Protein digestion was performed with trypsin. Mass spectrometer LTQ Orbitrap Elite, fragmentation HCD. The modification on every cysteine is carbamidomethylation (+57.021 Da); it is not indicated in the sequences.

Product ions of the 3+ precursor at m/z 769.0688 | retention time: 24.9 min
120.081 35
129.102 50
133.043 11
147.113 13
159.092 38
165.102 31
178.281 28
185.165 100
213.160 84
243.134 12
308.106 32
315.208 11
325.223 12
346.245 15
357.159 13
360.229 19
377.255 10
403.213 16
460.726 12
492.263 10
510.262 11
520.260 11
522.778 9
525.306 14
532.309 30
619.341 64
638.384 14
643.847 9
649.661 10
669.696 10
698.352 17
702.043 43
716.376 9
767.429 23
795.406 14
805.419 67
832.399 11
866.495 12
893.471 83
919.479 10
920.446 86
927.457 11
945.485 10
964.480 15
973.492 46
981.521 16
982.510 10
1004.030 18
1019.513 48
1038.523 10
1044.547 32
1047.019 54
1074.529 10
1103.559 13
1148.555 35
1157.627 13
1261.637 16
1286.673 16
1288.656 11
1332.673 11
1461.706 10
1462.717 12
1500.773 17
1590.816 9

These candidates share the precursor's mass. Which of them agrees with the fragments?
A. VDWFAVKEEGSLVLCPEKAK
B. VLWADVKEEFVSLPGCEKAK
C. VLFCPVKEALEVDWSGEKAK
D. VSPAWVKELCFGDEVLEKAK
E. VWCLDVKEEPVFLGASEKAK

Option C.

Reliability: very high, 99%
Marked peaks: 120.081 is imm F | 129.102 is y1-H2O+ | 133.043 is imm C(cam) | 147.113 is y1+ | 159.092 is imm W | 185.165 is a2+ | 213.160 is b2+ | 243.134 is LE internal | 308.106 is FC internal | 325.223 is PVK internal | 346.245 is y3+ | 357.159 is CPV internal | 360.229 is b3+ | 403.213 is y7++ | 460.726 is y8++ | 492.263 is a4+ | 510.262 is y9++ | 520.260 is b4+ | 522.778 is b9++ | 525.306 is PVKEA internal | 532.309 is y5+ | 619.341 is y6+ | 638.384 is PVKEAL internal | 643.847 is b11++ | 698.352 is y18+++ | 716.376 is b6+ | 795.406 is y14++ | 805.419 is y7+ | 893.471 is y16++ | 920.446 is y8+ | 964.480 is y17-H2O++ | 973.492 is y17++ | 1019.513 is y9+ | 1044.547 is b9+ | 1047.019 is y18++ | 1103.559 is y19++ | 1148.555 is y10+ | 1157.627 is b10+ | 1261.637 is y11+ | 1286.673 is b11+ | 1332.673 is y12+ | 1461.706 is y13+ | 1462.717 is y13+ iso1 | 1500.773 is b13+